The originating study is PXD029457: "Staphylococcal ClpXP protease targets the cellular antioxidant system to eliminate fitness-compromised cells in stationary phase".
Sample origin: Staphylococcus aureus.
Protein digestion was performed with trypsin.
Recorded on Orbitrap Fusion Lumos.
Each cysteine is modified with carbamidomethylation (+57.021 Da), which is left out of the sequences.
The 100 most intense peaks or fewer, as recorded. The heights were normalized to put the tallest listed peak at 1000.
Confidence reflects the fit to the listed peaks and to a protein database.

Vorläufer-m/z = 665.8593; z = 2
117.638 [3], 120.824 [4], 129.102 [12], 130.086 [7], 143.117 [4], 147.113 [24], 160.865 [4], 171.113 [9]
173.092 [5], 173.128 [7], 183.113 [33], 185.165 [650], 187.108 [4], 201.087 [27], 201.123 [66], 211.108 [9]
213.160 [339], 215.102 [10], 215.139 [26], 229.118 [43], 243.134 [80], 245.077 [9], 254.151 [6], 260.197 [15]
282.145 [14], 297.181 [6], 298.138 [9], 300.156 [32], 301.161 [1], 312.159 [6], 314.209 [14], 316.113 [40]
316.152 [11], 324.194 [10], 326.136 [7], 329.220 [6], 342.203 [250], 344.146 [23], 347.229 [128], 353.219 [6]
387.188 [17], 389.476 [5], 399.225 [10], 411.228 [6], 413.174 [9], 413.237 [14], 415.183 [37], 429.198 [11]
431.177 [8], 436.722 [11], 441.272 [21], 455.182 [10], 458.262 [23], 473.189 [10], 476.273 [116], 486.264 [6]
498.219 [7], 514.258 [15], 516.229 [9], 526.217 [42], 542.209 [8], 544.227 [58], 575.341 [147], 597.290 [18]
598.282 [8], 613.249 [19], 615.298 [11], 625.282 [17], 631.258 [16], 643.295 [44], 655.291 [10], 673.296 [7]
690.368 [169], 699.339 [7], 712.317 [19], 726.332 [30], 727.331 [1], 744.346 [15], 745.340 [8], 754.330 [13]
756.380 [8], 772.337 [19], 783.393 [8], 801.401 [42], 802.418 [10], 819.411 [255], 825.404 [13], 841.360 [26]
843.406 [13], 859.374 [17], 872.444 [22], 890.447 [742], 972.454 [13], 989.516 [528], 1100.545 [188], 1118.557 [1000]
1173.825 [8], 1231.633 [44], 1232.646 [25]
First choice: VIEVAEDVESLK
Probability: 0.99
Alternative assignments: none close
PTMs: none; Precursor mass error: +1.0 ppm; Cleavages seen: 11 of 11; Measured neutral mass: 1329.704 Da; Residues the ladder does not order: none
Peak identities: y10 (1118.56); y8 (890.45); a2 (185.17); y9 (989.52); b2 (213.16); y7 (819.41); b3 (342.20); y10-H2O (1100.55); y6 (690.37); y5 (575.34); y3 (347.23); y4 (476.27); internal IE (243.13); internal SL (201.12); y11 (1231.63); internal EV (229.12); y7-H2O (801.40); internal AED (316.11); internal VAED (415.18); internal SL-H2O (183.11); internal EVA (300.16); internal AE (201.09); internal IE-CO (215.14); y11 isotope (1232.65); y1 (147.11); internal EDV (344.15); y4-H2O (458.26); y8-H2O (872.44); b4 (441.27); y2 (260.20); internal IEVA (413.24); internal EVA-H2O (282.15); a3 (314.21); y1-H2O (129.10); internal EVAE (429.20); y8-H2O++ (436.72); internal VES (316.15); internal EDVE (473.19); b3-H2O (324.19); internal DV (215.10); internal VA (171.11); internal ED (245.08); internal EV-H2O (211.11); internal VES-H2O (298.14); b7 (756.38); internal DVES (431.18); internal EDV-H2O (326.14); y1-NH3 (130.09); internal SL-CO (173.13); y3-H2O (329.22); internal AE-CO (173.09); internal DV-CO (187.11); internal VA-CO (143.12); internal EVA isotope (301.16)